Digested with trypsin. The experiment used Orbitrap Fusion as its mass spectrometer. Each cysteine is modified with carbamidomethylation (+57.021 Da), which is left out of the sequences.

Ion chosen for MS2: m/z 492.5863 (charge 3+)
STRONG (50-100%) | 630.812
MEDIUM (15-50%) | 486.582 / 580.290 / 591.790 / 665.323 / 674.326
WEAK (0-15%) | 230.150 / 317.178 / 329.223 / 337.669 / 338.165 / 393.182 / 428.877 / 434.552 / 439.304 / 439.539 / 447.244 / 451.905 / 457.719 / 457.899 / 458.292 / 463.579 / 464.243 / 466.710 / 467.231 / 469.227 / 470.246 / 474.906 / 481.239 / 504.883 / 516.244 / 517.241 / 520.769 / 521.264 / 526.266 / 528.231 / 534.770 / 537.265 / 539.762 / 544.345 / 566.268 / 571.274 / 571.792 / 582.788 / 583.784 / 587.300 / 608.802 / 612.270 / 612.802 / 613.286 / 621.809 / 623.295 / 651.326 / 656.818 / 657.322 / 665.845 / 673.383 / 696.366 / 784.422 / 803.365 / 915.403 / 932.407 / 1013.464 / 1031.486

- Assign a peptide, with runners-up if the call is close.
  SKTKVEEHENFK - 0.99

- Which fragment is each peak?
    230.150 internal KT
  317.178 b3
  337.669 y5(2+)
  393.182 y6-H2O(2+)
  463.579 y11(3+)
  466.710 y7(2+)
  470.246 b8(2+)
  486.582 prec-H2O(3+)
  516.244 y8(2+)
  534.770 b9(2+)
  537.265 y4
  544.345 b5
  571.274 y9-H2O(2+)
  580.290 y9(2+)
  582.788 b10-H2O(2+)
  591.790 b10(2+)
  621.809 y10-H2O(2+)
  630.812 y10(2+)
  656.818 b11-NH3(2+)
  657.322 b11-NH3(2+) iso1
  665.323 b11(2+)
  673.383 b6
  674.326 y5
  784.422 b7-H2O
  803.365 y6
  932.407 y7
  1013.464 y8-H2O
  1031.486 y8